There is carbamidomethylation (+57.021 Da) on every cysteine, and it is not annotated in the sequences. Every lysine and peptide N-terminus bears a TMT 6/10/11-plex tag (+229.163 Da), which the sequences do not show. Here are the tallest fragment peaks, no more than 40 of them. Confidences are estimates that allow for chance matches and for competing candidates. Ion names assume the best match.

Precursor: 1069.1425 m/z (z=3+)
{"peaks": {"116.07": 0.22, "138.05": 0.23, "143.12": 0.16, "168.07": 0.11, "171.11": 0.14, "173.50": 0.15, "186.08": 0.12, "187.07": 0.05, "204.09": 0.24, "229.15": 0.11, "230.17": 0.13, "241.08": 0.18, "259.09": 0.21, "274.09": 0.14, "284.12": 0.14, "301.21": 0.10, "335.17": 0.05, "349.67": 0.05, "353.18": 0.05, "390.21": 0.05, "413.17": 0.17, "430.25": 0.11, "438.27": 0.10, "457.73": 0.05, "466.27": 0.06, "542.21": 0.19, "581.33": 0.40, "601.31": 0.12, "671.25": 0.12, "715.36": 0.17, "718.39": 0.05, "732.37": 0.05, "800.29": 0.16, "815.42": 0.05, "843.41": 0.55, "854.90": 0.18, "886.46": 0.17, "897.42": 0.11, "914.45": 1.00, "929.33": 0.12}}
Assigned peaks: 116.07: y1+, 229.15: y2+, 581.33: y6+, 718.39: y7+, 301.21: b1+, 430.25: b2+, 601.31: b4+, 715.36: b5+, 843.41: b6+, 914.45: b7+, 466.27: y5-H2O+, 897.42: b7-NH3+, 815.42: a6+, 886.46: a7+, 187.07: int. EG, 241.08: int. EE-H2O, 259.09: int. EE, 284.12: int. PGE, 353.18: int. PPAS, 413.17: int. PGEE, 542.21: int. PGEEE, 671.25: int. PGEEEE, 230.17: cleaved tag
First choice: AEGNNQAPGEEEEEEEEATNTHPPASLP
Confidence: highly likely
Modifications: only the fixed ones
Molecular formula: C129[13C]4H202N35[15N]O56
Precursor mass error: -3.5 ppm
Explained intensity: 68%
Bonds covered: 10 of 27
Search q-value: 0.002
Protein match: Chromogranin-A (CHGA, P10645)
Protein positions: 163-190

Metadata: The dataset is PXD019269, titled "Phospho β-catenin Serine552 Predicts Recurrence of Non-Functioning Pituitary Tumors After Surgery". The biological source of the sample is Homo sapiens. Experimental condition: material: pituitary tumour tissue; clinical group: non-functioning pituitary tumour; extract: TiO2 phosphopeptide enrichment; tmt channels: non-invasive/non-recurrent (126), invasive (127, 129), recurrent (130); fraction: bRPLC fraction 10. Enzymatic digestion was performed using trypsin. Instrument used: LTQ Orbitrap. Fragmentation used: HCD.